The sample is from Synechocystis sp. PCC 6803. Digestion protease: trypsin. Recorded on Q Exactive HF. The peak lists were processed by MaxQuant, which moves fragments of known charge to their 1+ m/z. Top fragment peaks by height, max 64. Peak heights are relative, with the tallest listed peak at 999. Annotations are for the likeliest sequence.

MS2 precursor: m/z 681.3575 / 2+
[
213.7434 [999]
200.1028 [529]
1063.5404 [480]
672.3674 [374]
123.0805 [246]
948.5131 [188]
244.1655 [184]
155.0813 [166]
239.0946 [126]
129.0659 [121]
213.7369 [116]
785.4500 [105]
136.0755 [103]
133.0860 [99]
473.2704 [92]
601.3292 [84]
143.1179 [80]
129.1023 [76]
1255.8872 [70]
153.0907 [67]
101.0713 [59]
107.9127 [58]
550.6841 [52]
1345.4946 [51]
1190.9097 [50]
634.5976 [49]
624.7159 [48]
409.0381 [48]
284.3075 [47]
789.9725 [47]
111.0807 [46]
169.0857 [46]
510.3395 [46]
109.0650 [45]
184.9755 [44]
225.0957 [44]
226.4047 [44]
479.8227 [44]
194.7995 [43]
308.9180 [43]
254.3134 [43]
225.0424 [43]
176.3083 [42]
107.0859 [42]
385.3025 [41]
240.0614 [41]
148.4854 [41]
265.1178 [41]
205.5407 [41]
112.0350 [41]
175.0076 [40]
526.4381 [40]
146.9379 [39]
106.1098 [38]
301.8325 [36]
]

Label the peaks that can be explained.
244.1655 [y2], 473.2704 [y4], 601.3292 [y5], 672.3674 [y6], 785.4500 [y7], 948.5131 [y8], 1063.5404 [y9], 129.0659 [b2], 200.1028 [b3], 129.1023 [y1-H2O], 101.0713 [a2], 136.0755 [immonium Y]

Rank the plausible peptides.
GAAVDYLAQTQPK (confidence 99%)

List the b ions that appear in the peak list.
b2 and b3.

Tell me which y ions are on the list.
y2, y4, y5, y6, y7, y8 and y9.

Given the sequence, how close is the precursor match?
The calculated m/z is 681.3566, so the error is +1.3 ppm.

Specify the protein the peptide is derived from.
Probable 2-phosphosulfolactate phosphatase (comB, P73849), residues 127 to 139.